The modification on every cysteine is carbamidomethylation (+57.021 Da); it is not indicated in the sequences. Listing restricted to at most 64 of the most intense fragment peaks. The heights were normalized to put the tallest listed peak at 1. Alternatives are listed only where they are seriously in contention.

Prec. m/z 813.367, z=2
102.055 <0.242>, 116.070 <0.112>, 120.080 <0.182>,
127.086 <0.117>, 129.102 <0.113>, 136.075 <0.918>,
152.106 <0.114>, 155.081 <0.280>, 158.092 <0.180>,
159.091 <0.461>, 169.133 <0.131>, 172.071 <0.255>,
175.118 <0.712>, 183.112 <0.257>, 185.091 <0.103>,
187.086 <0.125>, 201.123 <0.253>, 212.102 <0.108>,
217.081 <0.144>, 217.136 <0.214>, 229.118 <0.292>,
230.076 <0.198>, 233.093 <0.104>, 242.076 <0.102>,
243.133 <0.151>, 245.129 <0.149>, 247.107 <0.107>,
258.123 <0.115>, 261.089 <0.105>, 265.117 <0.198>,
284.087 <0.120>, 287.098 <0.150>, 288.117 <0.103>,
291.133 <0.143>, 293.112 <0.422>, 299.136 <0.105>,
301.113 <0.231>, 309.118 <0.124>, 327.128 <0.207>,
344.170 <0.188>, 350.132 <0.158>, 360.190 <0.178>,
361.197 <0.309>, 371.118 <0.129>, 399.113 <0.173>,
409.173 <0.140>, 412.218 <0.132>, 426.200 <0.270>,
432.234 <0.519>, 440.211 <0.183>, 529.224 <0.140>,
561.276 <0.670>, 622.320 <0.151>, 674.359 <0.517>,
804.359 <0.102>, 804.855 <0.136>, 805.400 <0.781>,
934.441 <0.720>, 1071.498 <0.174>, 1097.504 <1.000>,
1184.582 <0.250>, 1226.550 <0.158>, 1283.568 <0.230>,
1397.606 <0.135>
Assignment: LDNGEYEMIEAWR
Posterior probability: 0.99
Modifications: none; Elemental formula: C71H104N18O24S; Monoisotopic mass: 1624.7192 Da; Share of listed intensity explained: 71%; Bonds covered: 11 of 12; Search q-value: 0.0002; Species: Brugia malayi; Order not shown by the fragments: L1-D2
Fragment matches:
102.055 <0.242> = immonium E, 116.070 <0.112> = ?, 120.080 <0.182> = ?,
127.086 <0.117> = ?, 129.102 <0.113> = ?, 136.075 <0.918> = immonium Y,
152.106 <0.114> = ?, 155.081 <0.280> = ?, 158.092 <0.180> = y1-17,
159.091 <0.461> = immonium W, 169.133 <0.131> = ?, 172.071 <0.255> = int(NG),
175.118 <0.712> = y1, 183.112 <0.257> = ?, 185.091 <0.103> = ?,
187.086 <0.125> = ?, 201.123 <0.253> = a2, 212.102 <0.108> = ?,
217.081 <0.144> = ?, 217.136 <0.214> = int(MI-28), 229.118 <0.292> = b2,
230.076 <0.198> = int(DN), 233.093 <0.104> = int(EM-28), 242.076 <0.102> = ?,
243.133 <0.151> = int(IE), 245.129 <0.149> = int(MI), 247.107 <0.107> = ?,
258.123 <0.115> = int(AW), 261.089 <0.105> = int(EM), 265.117 <0.198> = int(EY-28),
284.087 <0.120> = ?, 287.098 <0.150> = int(DNG), 288.117 <0.103> = ?,
291.133 <0.143> = ?, 293.112 <0.422> = int(EY), 299.136 <0.105> = ?,
301.113 <0.231> = int(NGE), 309.118 <0.124> = ?, 327.128 <0.207> = ?,
344.170 <0.188> = y2-17, 350.132 <0.158> = int(GEY), 360.190 <0.178> = ?,
361.197 <0.309> = y2, 371.118 <0.129> = ?, 399.113 <0.173> = ?,
409.173 <0.140> = ?, 412.218 <0.132> = ?, 426.200 <0.270> = ?,
432.234 <0.519> = y3, 440.211 <0.183> = ?, 529.224 <0.140> = b5,
561.276 <0.670> = y4, 622.320 <0.151> = ?, 674.359 <0.517> = y5,
804.359 <0.102> = parent-18^2, 804.855 <0.136> = parent-17^2, 805.400 <0.781> = y6,
934.441 <0.720> = y7, 1071.498 <0.174> = ?, 1097.504 <1.000> = y8,
1184.582 <0.250> = ?, 1226.550 <0.158> = y9, 1283.568 <0.230> = y10,
1397.606 <0.135> = y11

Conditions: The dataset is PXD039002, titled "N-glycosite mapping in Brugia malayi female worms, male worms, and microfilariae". The sample material stems from Brugia malayi. For digestion, trypsin was used. These are HCD spectra acquired on Q Exactive.